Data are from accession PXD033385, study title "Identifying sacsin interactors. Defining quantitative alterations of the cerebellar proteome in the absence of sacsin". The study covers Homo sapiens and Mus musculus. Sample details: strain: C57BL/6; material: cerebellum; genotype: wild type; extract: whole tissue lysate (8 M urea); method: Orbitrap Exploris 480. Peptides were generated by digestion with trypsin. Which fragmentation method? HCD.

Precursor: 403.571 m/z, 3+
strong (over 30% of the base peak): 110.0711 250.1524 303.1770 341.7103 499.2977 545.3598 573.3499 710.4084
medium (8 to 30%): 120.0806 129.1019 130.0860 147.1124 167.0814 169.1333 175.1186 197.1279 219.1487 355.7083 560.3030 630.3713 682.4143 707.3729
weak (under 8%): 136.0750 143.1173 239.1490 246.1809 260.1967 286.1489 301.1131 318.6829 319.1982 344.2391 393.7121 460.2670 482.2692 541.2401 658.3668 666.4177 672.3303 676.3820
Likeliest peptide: VRFGIHPVAGR [almost certain]
Chemical formula: C55H89N19O12; Explained intensity: 69%; Bonds covered: 5 of 10; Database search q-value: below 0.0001; Measured neutral mass: 1207.691 Da
Fragment ions: 110.07 -> imm(H) | 120.08 -> b2-NH3++ | 169.13 -> internal PV-CO | 175.12 -> y1 | 197.13 -> internal PV | 239.15 -> b2-NH3 | 250.15 -> y5++ | 286.15 -> y3-NH3 | 303.18 -> y3 | 318.68 -> y6++ | 355.71 -> b6++ | 460.27 -> b4 | 482.27 -> y5-NH3 | 499.30 -> y5 | 573.35 -> b5 | 682.41 -> a6 | 710.41 -> b6